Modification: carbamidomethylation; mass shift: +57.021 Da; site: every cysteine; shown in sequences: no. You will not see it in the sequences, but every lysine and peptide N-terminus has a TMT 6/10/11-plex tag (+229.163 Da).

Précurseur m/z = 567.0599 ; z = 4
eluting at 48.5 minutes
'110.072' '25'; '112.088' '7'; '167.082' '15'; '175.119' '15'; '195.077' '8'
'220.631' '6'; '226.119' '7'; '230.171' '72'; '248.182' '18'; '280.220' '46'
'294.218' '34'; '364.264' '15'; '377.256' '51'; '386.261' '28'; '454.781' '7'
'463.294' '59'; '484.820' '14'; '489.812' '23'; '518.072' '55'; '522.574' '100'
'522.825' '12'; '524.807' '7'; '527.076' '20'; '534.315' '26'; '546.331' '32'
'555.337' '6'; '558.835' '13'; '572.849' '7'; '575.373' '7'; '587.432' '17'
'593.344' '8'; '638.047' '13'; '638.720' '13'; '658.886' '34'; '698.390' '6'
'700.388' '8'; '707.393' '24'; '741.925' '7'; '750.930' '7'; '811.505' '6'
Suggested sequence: KPS(ph)PQPS(ph)PPRQAK
Match confidence: high
Modified residues: phosphorylation on S3 and phosphorylation on S7; Elemental formula: C86[13C]12H166N23[15N]3O30P2; Intensity explained: 40%; Bond coverage: 3 of 12; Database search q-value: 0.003; Source protein: Cyclin-K (Ccnk, O88874); Protein positions: 323-335; Protein's organism: Mus musculus; Neutral mass: 2264.210 Da
Peak assignments:
* 575.373 = y3
* 463.294 = y6 2+
* 587.432 = b1
* 294.218 = b1 2+
* 811.505 = y5-NH3
* 454.781 = y6-NH3 2+
* 546.331 = y8-H3PO4 2+
* 658.886 = y10-H3PO4 2+
* 377.256 = b3-H3PO4 2+
* 489.812 = b5-H3PO4 2+
* 112.088 = imm. R-NH3
* 230.171 = cleaved tag

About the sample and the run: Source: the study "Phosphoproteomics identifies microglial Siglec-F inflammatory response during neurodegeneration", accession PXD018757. Biological source: Mus musculus. Experimental condition: method: TMT labelled, phosphopeptide enrichment, LC-MS/MS. Protein digestion was performed with trypsin. Fragmented using HCD.